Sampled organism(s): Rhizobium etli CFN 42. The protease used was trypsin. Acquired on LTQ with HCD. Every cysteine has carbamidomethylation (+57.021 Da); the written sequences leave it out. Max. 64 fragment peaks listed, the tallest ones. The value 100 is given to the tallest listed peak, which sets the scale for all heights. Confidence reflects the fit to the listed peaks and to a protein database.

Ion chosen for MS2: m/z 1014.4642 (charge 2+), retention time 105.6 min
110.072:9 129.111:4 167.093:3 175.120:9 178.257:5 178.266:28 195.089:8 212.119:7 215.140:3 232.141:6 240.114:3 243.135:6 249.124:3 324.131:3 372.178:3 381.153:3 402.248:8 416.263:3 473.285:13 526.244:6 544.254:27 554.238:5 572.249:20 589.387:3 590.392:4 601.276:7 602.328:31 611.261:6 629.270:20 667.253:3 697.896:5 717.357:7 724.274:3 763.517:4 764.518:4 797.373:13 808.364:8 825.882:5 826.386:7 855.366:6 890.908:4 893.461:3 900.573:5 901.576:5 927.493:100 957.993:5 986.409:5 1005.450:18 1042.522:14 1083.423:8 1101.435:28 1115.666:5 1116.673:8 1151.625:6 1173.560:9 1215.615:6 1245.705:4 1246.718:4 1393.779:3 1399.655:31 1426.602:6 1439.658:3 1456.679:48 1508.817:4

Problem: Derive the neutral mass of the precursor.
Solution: By the relation M = (m/z − 1.00728) × 2, M is 2026.914 Da.

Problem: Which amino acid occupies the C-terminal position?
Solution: Arginine, R.

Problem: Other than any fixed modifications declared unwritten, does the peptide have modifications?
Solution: No, nothing to report.

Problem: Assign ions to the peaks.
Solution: y1+ +R at 175.12; y2+ +G at 232.14; y4+ +GI at 402.25; y5+ +A at 473.29; y6+ +E at 602.33; y7+ +D at 717.36; y9+ +PI at 927.49; y10+ +D at 1042.52; y11+ +M at 1173.56; y13+ +PE at 1399.66; y14+ +G at 1456.68; y15++ +H at 797.37; y16++ +G at 825.88; b2+ +FT at 249.12; b5+ +EGH at 572.25; b6+ +G at 629.27; b8+ +PE at 855.37; b9+ +M at 986.41; b10+ +D at 1101.44; b13+ +PID at 1426.60; y14-NH3+ at 1439.66; b5-H2O+ at 554.24; b6-H2O+ at 611.26; b10-H2O+ at 1083.42; a5+ at 544.25; a6+ at 601.28; p-H2O++ at 1005.45; int(GH-CO) at 167.09; int(GH) at 195.09; int(EGH) at 324.13; int(EGHG) at 381.15; imm H at 110.07; y16++ isotope at 826.39

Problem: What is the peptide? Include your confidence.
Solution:
  FTEGHGPEMDPIDEAGIGR, probability 0.99